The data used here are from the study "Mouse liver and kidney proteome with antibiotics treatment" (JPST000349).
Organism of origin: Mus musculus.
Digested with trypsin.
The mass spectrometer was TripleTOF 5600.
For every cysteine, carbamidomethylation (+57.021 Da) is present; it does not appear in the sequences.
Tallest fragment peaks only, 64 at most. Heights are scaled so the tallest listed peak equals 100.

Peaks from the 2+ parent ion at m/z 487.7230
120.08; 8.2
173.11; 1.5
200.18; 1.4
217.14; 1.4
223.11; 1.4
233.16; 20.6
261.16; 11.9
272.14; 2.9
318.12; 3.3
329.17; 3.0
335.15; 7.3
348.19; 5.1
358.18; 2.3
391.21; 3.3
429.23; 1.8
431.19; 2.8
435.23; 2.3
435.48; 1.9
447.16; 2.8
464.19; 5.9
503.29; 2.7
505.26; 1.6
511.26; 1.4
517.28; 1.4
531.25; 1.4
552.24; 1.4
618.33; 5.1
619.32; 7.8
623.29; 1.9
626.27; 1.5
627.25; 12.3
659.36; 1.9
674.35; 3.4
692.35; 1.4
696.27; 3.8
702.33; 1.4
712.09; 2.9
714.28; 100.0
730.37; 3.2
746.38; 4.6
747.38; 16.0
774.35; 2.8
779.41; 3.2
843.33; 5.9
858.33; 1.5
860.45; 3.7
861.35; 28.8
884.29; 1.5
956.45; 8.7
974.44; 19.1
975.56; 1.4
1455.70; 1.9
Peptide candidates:
1. IFSYECR (firm)
PTMs: only the fixed ones | Molecular formula: C43H63N11O13S | Calculated mass: 973.4328 Da | Cleavages seen: 5 of 6 | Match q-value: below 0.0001 | Source protein: L-gulonolactone oxidase (Gulo, P58710) | Protein's organism: Mus musculus | Observed mass: 973.431 Da | Residues whose order the peaks leave open: C6-R7
Ion assignments: y2 = 335.15, y3 = 464.19, y4 = 627.25, y5 = 714.28, y6 = 861.35, y6^2 = 431.19, b2 = 261.16, b3 = 348.19, b4 = 511.26, y2-NH3 = 318.12, y3-NH3 = 447.16, y5-H2O = 696.27, y6-H2O = 843.33, a2 = 233.16, Imm-F = 120.08